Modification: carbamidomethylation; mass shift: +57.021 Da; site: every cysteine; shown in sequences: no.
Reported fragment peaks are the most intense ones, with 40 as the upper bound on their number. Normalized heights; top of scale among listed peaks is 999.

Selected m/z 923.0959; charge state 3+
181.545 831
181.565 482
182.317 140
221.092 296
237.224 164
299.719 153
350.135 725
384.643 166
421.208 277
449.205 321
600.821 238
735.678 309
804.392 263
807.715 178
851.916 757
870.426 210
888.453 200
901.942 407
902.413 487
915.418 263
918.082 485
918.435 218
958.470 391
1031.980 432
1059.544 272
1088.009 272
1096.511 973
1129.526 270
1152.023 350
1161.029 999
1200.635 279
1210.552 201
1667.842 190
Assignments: y11 at 1200.635 | y11^2 at 600.821 | y15^2 at 851.916 | y17^2 +NV at 958.470 | b2 +YG at 221.092 | b3 +E at 350.135
Putative peptide: YGEIEEMNVCDNLGDHLVGNVYVK (60%)

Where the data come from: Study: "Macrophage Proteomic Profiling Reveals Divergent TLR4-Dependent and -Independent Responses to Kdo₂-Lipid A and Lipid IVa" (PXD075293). Species sampled: Mus musculus. The sample: strain: immortalized bone-marrow-derived macrophages (iBMDM); material: cells; genotype: wild type; treatment: Pam3CSK4 priming then transfected Kdo2-lipid A (double stimulation); time: 6 h priming then 24 h transfection. Cleaved with trypsin. Acquired on LTQ Orbitrap Elite with HCD.